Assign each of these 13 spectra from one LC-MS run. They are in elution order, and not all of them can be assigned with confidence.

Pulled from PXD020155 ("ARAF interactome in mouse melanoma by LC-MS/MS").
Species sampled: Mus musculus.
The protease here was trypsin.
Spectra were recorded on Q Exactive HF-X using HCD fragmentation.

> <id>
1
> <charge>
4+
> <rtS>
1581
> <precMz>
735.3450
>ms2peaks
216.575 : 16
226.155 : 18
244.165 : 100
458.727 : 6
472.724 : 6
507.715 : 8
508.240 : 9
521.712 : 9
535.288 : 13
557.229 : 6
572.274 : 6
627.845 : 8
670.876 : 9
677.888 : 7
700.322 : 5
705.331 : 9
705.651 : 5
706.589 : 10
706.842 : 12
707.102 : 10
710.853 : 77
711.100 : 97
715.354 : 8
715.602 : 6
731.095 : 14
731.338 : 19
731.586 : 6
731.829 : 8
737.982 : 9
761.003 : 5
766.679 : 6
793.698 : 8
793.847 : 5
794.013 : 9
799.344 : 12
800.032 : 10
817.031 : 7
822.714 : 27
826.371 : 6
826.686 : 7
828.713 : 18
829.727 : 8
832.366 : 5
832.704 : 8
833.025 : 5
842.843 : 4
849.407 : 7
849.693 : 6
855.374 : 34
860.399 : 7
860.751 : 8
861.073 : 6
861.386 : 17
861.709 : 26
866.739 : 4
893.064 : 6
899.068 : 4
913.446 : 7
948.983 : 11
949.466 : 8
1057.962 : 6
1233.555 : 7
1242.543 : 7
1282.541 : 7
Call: RSVS[Phospho]HGSNHAQNAEEQRNEPSVSIPK
ID confidence: very weak, 35%
Competing matches: RS[Phospho]VSHGSNHAQNAEEQRNEPSVSIPK, very weak, 25%; RSVSHGS[Phospho]NHAQNAEEQRNEPSVSIPK, very weak, 25%
The fragments leave the site open.
Protein match: Protein PRRC2C (Prrc2c, Q3TLH4)
Explained peaks (best match):
| m/z | ion |
|---|---|
| 226.155 | y(2)-H2O |
| 244.165 | y(2) |
| 472.724 | b(9)-H3PO4++ |
| 508.240 | b(10)-H3PO4++ |
| 521.712 | b(9)++ |
| 557.229 | b(10)++ |
| 572.274 | b(11)-H3PO4++ |
| 627.845 | y(11)++ |
| 710.853 | precursor-H3PO4++++ |
| 711.100 | precursor-H3PO4++++ isotope |
| 731.095 | precursor-NH3++++ |
| 737.982 | b(19)+++ |
| 793.847 | b(15)-H3PO4++ |
| 799.344 | b(21)+++ |
| 832.366 | b(22)+++ |
| 832.704 | b(22)+++ isotope |
| 842.843 | b(15)++ |
| 861.386 | b(23)+++ |
| 899.068 | b(24)+++ |
| 913.446 | y(16)++ |
| 948.983 | y(17)++ |
| 1282.541 | b(23)-H2O++ |

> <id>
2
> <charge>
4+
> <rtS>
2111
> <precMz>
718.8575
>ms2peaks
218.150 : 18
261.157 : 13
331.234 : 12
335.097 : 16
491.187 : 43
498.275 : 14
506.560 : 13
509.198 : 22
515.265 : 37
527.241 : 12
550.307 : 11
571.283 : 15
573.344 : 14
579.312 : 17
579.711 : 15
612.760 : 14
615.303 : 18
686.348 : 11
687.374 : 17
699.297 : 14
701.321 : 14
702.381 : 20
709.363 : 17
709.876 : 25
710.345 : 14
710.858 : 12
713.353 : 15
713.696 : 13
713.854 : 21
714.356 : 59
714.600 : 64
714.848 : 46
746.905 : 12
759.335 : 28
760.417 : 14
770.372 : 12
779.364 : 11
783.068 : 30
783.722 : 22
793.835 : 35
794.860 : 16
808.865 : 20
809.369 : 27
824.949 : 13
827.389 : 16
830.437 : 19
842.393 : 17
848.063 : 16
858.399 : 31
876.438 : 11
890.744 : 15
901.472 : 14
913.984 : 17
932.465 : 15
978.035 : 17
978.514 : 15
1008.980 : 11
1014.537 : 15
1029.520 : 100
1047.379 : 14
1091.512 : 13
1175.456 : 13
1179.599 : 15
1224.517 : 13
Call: EDGN[Ammonia-loss]KPGKEDGNGVHVVKPGDTVNDIAK
ID confidence: very weak, 30%
Competing matches: EDGNKPGKEDGN[Ammonia-loss]GVHVVKPGDTVNDIAK, very weak, 5%
The fragments leave the site open.
Explained peaks (best match):
| m/z | ion |
|---|---|
| 218.150 | y(2) |
| 331.234 | y(3) |
| 498.275 | y(14)+++ |
| 506.560 | b(15)+++ |
| 509.198 | b(5)-H2O |
| 515.265 | y(10)++ |
| 550.307 | y(16)+++ |
| 579.312 | y(11)++ |
| 612.760 | b(12)++ |
| 615.303 | b(18)+++ |
| 714.356 | precursor-H2O++++ |
| 714.600 | precursor-NH3++++ |
| 714.848 | precursor-NH3++++ isotope |
| 746.905 | y(14)++ |
| 759.335 | b(15)++ |
| 760.417 | y(7) |
| 808.865 | b(16)++ |
| 809.369 | b(8) |
| 824.949 | y(16)++ |
| 848.063 | b(25)+++ |
| 858.399 | b(17)++ |
| 901.472 | y(18)-H2O++ |
| 932.465 | y(9) |
| 1029.520 | y(10) |
| 1224.517 | b(12) |

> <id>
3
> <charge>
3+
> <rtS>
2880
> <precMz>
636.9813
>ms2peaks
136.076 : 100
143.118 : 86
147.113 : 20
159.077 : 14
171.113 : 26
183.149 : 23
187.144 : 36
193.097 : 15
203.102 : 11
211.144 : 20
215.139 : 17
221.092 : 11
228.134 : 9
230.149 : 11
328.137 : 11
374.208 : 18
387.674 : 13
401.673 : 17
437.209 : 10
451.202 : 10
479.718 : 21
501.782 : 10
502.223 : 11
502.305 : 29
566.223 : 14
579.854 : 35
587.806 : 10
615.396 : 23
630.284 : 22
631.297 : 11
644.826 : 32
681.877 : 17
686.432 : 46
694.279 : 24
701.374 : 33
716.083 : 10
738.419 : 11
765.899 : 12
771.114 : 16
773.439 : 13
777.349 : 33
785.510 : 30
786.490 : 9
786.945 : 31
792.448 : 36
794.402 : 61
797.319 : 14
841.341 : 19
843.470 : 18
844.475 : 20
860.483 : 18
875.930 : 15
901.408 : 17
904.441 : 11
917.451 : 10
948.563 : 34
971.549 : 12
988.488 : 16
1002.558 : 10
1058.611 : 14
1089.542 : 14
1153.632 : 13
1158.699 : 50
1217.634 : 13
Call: TGYGEINGN[Deamidated]AGEREISLK
ID confidence: strong, 85%
Competing matches: TGYGEIN[Deamidated]GNAGEREISLK, very weak, 15%
The fragments leave the site open.
Theoretical neutral mass: 1907.9225 Da
Error: -0.2 ppm
Explained intensity: 24%
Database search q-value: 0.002
Protein match: FMR1-interacting protein NUFIP2 (Nufip2, Q5F2E7)
Order not shown by the fragments: G8-N9, A10-L17
Explained peaks (best match):
| m/z | ion |
|---|---|
| 136.076 | imm. Y |
| 147.113 | y(1) |
| 159.077 | b(2) |
| 501.782 | y(9)++ |
| 587.806 | y(11)++ |
| 631.297 | precursor-NH3+++ |
| 644.826 | y(12)++ |
| 701.374 | y(13)++ |
| 765.899 | y(14)++ |
| 794.402 | y(15)++ |
| 875.930 | y(16)++ |
| 904.441 | y(17)++ |
| 1002.558 | y(9) |

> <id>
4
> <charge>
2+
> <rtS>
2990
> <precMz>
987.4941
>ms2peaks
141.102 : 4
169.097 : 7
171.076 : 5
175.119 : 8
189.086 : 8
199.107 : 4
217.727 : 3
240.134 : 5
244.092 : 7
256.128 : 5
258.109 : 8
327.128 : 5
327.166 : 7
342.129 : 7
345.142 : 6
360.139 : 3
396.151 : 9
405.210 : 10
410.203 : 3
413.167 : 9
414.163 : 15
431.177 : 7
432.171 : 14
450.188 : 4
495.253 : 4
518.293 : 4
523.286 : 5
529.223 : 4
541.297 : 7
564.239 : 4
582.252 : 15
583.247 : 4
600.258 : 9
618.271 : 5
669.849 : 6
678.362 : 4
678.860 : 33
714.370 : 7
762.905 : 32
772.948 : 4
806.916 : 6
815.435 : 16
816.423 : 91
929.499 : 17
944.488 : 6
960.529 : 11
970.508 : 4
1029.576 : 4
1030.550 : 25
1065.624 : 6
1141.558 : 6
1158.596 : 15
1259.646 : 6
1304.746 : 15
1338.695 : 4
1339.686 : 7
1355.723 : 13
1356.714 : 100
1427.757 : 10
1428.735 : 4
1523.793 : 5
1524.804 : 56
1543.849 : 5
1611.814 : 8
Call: STSSSPAPTQTLPNSITQ[Deamidated]R
ID confidence: strong, 95%
Competing matches: -
Theoretical neutral mass: 1972.9702 Da
Error: +1.8 ppm
Explained intensity: 72%
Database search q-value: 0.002
Protein match: Treacle protein (Tcof1, O08784)
Order not shown by the fragments: S1-T2, P13-S15, T17-Q18
Explained peaks:
| m/z | ion |
|---|---|
| 141.102 | internal PA-CO |
| 169.097 | internal PA |
| 171.076 | b(2)-H2O |
| 175.119 | y(1) |
| 189.086 | b(2) |
| 199.107 | internal PT |
| 256.128 | internal SPA |
| 258.109 | b(3)-H2O |
| 327.166 | internal PTQ |
| 345.142 | b(4)-H2O |
| 405.210 | y(3) |
| 432.171 | b(5)-H2O |
| 450.188 | b(5) |
| 495.253 | internal PAPTQ |
| 518.293 | y(4) |
| 529.223 | b(6)-H2O |
| 541.297 | internal PTQTL |
| 600.258 | b(7)-H2O |
| 618.271 | b(7) |
| 669.849 | y(12)-H2O++ |
| 678.860 | y(12)++ |
| 714.370 | y(13)++ |
| 762.905 | y(14)++ |
| 816.423 | y(7) |
| 929.499 | y(8) |
| 1030.550 | y(9) |
| 1158.596 | y(10) |
| 1259.646 | y(11) |
| 1338.695 | y(12)-H2O |
| 1339.686 | y(12)-NH3 |
| 1356.714 | y(12) |
| 1427.757 | y(13) |
| 1524.804 | y(14) |
| 1611.814 | y(15) |

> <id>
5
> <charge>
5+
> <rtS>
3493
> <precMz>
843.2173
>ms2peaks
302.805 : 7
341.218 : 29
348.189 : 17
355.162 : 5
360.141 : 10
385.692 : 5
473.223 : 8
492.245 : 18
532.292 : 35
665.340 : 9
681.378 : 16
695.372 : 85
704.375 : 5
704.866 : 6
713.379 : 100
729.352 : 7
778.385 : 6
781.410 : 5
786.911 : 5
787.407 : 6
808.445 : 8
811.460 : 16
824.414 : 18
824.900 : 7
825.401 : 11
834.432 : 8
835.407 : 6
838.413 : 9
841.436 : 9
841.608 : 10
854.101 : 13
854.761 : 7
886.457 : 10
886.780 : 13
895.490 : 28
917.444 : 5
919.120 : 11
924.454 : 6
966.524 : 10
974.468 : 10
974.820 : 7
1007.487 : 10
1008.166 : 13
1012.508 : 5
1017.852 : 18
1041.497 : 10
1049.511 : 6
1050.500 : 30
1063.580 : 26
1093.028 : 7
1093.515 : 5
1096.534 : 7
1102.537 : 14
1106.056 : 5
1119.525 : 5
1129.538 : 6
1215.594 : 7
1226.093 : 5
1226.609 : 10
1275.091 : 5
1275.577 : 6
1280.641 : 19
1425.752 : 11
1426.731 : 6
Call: TEELKPQVEEKHLEELEEKSAT[Phospho]PPPAEPASLPQEPPK
ID confidence: weak, 50%
Competing matches: TEELKPQVEEKHLEELEEKS[Phospho]ATPPPAEPASLPQEPPK, very weak, 30%
The fragments leave the site open.
Explained peaks (best match):
| m/z | ion |
|---|---|
| 341.218 | y(3) |
| 348.189 | y(6)++ |
| 355.162 | internal PQE |
| 360.141 | b(3) |
| 473.223 | b(4) |
| 492.245 | internal PPPAE |
| 532.292 | y(10)++ |
| 695.372 | y(6) |
| 781.410 | b(13)++ |
| 808.445 | y(7) |
| 895.490 | y(8) |
| 966.524 | y(9) |
| 1007.487 | b(26)+++ |
| 1050.500 | b(27)+++ |
| 1063.580 | y(10) |
| 1096.534 | y(29)+++ |
| 1129.538 | y(30)+++ |
| 1280.641 | b(22)-H3PO4++ |

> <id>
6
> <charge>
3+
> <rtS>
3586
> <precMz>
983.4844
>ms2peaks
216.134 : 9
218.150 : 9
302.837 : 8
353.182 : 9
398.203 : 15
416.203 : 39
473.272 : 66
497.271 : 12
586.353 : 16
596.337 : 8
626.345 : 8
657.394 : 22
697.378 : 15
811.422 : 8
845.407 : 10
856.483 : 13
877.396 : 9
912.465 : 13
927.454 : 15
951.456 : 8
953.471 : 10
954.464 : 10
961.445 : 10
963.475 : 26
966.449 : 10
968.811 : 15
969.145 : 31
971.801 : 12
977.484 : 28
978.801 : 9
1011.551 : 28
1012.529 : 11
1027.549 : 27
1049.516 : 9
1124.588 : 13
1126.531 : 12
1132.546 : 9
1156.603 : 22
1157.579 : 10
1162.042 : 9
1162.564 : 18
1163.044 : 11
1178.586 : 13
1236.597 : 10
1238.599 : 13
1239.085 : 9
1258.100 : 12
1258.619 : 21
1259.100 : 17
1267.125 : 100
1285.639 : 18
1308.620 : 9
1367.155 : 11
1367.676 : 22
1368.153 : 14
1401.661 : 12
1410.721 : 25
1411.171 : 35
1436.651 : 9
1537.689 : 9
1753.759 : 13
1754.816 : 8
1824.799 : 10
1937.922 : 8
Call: KSAEPLANTVLASETEEEGNAQALGPTAK plus a sodium ion in place of a proton (+21.982 Da), site not determined
ID confidence: strong, 90%
Competing matches: -
Protein match: Treacle protein (Tcof1, O08784)
Explained peaks:
| m/z | ion |
|---|---|
| 216.134 | b(2) |
| 218.150 | y(2) |
| 398.203 | b(4)-H2O |
| 473.272 | y(5) |
| 497.271 | b(10)-H2O++ |
| 586.353 | y(6) |
| 596.337 | internal PLANTV |
| 626.345 | b(6) |
| 657.394 | y(7) |
| 697.378 | b(7) |
| 811.422 | b(8) |
| 856.483 | y(9) |
| 877.396 | y(17)++ |
| 912.465 | b(9) |
| 961.445 | b(18)++ |
| 977.484 | precursor-H2O+++ |
| 1011.551 | b(10) |
| 1027.549 | y(11) |
| 1126.531 | y(22)++ |
| 1156.603 | y(12) |
| 1162.042 | y(23)++ |
| 1238.599 | b(24)++ |
| 1258.100 | b(25)-H2O++ |
| 1258.619 | y(25)-NH3++ |
| 1267.125 | b(25)++ |
| 1285.639 | y(13) |
| 1367.155 | y(27)++ |
| 1401.661 | b(28)++ |
| 1436.651 | y(14) |
| 1537.689 | y(15) |
| 1753.759 | y(17) |
| 1824.799 | y(18) |
| 1937.922 | y(19) |

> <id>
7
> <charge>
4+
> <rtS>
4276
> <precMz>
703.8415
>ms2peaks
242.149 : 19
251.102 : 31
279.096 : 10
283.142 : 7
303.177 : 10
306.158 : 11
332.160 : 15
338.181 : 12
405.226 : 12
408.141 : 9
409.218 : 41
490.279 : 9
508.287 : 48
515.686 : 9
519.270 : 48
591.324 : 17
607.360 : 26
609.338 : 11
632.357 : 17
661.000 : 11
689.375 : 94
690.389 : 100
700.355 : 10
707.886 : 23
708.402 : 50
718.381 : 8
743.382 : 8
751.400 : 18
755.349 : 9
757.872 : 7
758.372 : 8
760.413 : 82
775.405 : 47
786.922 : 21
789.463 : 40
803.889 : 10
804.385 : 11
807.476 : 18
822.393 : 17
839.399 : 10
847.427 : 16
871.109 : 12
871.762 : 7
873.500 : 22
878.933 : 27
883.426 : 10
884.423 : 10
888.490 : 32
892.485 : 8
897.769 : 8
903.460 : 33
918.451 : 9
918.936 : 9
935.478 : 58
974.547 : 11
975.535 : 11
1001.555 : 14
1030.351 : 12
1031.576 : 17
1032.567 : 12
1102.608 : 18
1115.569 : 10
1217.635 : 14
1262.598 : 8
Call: DYEIENQNPLASPTNTLLGSAKEQR, carrying an aluminium ion in place of three protons (+23.958 Da) at an undetermined site
ID confidence: strong, 90%
Competing matches: -
Protein match: FMR1-interacting protein NUFIP2 (Nufip2, Q5F2E7)
Explained peaks:
| m/z | ion |
|---|---|
| 251.102 | a(2) |
| 279.096 | b(2) |
| 303.177 | y(2) |
| 408.141 | b(3) |
| 707.886 | y(13)++ |
| 718.381 | y(6) |
| 751.400 | y(14)++ |
| 758.372 | y(7)-NH3 |
| 775.405 | y(7) |
| 786.922 | y(15)++ |
| 888.490 | y(8) |
| 1001.555 | y(9) |
| 1030.351 | b(8) |
| 1102.608 | y(10) |

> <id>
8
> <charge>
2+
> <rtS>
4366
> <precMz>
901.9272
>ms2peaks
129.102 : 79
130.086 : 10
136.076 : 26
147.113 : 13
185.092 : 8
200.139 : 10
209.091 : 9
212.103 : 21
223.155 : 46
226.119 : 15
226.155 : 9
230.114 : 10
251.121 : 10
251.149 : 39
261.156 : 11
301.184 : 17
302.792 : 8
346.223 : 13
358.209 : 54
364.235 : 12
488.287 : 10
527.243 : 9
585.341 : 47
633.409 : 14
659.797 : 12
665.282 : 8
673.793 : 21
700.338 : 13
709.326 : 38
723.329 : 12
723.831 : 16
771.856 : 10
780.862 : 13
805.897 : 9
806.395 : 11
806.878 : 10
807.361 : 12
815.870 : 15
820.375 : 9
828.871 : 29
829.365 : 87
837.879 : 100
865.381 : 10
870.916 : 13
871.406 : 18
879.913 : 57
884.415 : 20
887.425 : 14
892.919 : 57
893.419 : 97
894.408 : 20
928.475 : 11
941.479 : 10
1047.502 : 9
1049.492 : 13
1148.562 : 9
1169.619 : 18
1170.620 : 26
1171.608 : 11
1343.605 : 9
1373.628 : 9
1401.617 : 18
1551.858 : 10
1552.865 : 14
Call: FMQTFVLAPEGSVPNK and a calcium ion in place of two protons (+37.947 Da), position not fixed by the fragments
ID confidence: weak, 40%
Competing matches: -
Explained peaks:
| m/z | ion |
|---|---|
| 129.102 | y(1)-H2O |
| 130.086 | y(1)-NH3 |
| 147.113 | y(1) |
| 251.121 | a(2) |
| 261.156 | y(2) |
| 358.209 | y(3) |
| 865.381 | y(8) |
| 892.919 | precursor-H2O++ |
| 893.419 | precursor-NH3++ |
| 1049.492 | y(10) |
| 1148.562 | y(11) |

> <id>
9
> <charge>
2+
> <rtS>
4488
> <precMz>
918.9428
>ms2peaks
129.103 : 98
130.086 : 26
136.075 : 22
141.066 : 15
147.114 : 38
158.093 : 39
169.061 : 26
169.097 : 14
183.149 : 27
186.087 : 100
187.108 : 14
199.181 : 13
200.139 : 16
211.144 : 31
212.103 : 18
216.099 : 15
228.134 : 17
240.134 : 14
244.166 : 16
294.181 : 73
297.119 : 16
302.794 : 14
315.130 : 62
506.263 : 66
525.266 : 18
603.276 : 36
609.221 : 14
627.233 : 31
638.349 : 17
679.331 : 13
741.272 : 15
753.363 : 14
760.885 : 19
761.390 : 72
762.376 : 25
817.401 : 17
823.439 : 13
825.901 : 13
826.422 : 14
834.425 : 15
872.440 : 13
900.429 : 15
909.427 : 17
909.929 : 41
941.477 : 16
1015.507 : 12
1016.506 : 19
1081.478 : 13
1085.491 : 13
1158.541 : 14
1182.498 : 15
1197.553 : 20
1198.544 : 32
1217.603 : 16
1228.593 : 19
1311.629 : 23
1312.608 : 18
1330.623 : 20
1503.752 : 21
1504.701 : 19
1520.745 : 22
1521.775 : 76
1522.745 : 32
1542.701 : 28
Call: NAEPLINLDVNNPDFK with an aluminium ion in place of three protons (+23.958 Da); the site is not settled
ID confidence: strong, 90%
Competing matches: -
Protein match: RNA transcription, translation and transport factor protein (RTRAF, Q9CQE8)
Explained peaks:
| m/z | ion |
|---|---|
| 129.103 | y(1)-H2O |
| 130.086 | y(1)-NH3 |
| 147.114 | y(1) |
| 158.093 | a(2) |
| 169.061 | b(2)-NH3 |
| 186.087 | b(2) |
| 294.181 | y(2) |
| 297.119 | b(3)-H2O |
| 315.130 | b(3) |
| 506.263 | y(4) |
| 525.266 | b(5) |
| 603.276 | y(5)-NH3 |
| 638.349 | b(6) |
| 753.363 | y(13)-NH3++ |
| 909.929 | precursor-H2O++ |
| 1085.491 | y(9) |
| 1182.498 | y(10)-NH3 |
| 1312.608 | y(11) |
| 1522.745 | y(13) |

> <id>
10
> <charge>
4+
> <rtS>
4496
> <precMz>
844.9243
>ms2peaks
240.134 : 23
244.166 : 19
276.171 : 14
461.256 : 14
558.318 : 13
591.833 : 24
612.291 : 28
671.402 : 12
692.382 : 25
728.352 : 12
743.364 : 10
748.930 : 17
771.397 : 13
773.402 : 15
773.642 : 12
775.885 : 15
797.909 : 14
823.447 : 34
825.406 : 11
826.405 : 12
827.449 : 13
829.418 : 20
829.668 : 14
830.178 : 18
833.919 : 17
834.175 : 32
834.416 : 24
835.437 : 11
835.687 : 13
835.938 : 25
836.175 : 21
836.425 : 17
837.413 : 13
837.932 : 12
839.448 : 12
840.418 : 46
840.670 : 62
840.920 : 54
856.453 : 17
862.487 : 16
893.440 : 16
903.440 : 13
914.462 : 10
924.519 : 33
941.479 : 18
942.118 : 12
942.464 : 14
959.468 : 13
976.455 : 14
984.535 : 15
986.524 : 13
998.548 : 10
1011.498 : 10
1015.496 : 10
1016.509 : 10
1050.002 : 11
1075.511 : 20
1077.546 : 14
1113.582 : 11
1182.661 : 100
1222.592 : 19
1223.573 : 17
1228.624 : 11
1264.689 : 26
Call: not identified

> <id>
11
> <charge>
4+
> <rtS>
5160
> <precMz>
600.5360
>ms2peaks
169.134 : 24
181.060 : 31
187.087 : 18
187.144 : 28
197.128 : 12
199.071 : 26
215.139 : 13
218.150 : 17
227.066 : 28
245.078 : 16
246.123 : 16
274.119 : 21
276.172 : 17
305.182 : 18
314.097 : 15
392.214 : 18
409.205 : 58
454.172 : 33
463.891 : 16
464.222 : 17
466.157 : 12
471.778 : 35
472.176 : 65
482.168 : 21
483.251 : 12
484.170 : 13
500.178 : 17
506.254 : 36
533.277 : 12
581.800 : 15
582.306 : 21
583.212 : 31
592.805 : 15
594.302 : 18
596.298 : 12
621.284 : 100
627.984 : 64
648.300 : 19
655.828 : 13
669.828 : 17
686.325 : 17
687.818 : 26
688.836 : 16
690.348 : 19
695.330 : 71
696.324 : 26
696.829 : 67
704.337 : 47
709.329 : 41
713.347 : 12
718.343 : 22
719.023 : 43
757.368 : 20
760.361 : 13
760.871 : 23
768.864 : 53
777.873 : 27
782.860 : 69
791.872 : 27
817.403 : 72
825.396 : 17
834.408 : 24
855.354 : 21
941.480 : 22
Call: not identified

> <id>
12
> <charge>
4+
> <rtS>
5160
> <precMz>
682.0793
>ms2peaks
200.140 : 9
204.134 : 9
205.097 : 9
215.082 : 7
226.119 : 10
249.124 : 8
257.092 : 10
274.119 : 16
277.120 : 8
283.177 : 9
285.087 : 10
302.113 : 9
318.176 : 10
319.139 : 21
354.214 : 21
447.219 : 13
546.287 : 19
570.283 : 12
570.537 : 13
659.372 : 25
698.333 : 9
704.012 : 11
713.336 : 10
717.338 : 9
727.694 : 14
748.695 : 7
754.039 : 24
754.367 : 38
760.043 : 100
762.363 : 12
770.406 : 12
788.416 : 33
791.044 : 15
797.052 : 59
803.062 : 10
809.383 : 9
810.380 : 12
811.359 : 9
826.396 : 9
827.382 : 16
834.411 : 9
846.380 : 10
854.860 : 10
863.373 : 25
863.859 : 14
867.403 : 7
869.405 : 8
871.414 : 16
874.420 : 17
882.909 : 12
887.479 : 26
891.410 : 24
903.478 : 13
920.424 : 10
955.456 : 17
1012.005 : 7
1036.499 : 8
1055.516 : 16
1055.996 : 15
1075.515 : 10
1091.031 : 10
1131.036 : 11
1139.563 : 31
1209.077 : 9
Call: NGFEPASLKEEVGEEAIVELVENGK and a potassium ion in place of a proton (+37.956 Da), position not fixed by the fragments
ID confidence: strong, 90%
Competing matches: -
Protein match: Myosin-9 (Myh9, Q8VDD5)
Explained peaks:
| m/z | ion |
|---|---|
| 204.134 | y(2) |
| 205.097 | internal GF |
| 249.124 | internal FE-CO |
| 277.120 | internal FE |
| 302.113 | b(3)-NH3 |
| 318.176 | y(3) |
| 319.139 | b(3) |
| 447.219 | y(4) |
| 546.287 | y(5) |
| 659.372 | y(6) |
| 704.012 | y(19)+++ |
| 727.694 | y(20)+++ |
| 760.043 | y(21)+++ |
| 762.363 | y(14)++ |
| 770.406 | y(7)-H2O |
| 788.416 | y(7) |
| 803.062 | y(22)+++ |
| 854.860 | b(16)-NH3++ |
| 863.373 | b(16)++ |
| 882.909 | y(16)-NH3++ |
| 887.479 | y(8) |
| 891.410 | y(16)++ |
| 955.456 | y(17)++ |
| 1012.005 | y(18)++ |
| 1055.516 | y(19)++ |
| 1091.031 | y(20)++ |
| 1131.036 | b(21)-H2O++ |
| 1139.563 | y(21)++ |

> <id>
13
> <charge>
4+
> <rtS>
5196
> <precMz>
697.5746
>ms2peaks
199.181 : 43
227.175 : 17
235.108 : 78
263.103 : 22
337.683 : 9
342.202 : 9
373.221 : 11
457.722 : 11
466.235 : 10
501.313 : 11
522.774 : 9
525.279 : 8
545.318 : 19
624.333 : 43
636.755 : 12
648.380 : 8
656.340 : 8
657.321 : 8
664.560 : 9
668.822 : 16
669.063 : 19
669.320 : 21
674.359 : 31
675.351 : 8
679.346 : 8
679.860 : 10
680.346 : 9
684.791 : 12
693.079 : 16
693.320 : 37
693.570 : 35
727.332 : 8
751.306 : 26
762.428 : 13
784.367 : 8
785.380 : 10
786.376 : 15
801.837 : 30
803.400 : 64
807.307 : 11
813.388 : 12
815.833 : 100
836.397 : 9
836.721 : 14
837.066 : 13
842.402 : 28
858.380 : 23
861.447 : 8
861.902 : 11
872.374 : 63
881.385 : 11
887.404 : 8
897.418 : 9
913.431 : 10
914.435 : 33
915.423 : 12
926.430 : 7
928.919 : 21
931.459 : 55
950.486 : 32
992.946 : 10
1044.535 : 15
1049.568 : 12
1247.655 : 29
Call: DFSALESQLQDTQELLQEENRQK with a calcium ion in place of two protons (+37.947 Da); the site is not settled
ID confidence: weak, 40%
Competing matches: -
Explained peaks:
| m/z | ion |
|---|---|
| 235.108 | a(2) |
| 263.103 | b(2) |
| 337.683 | y(5)++ |
| 457.722 | y(7)-NH3++ |
| 466.235 | y(7)++ |
| 522.774 | y(8)++ |
| 545.318 | y(4) |
| 668.822 | y(22)++++ |
| 674.359 | y(5) |
| 693.320 | precursor-NH3++++ |
| 693.570 | precursor-NH3++++ isotope |
| 786.376 | y(6)-NH3 |
| 803.400 | y(6) |
| 813.388 | y(20)+++ |
| 842.402 | y(21)+++ |
| 914.435 | y(7)-NH3 |
| 931.459 | y(7) |
| 1044.535 | y(8) |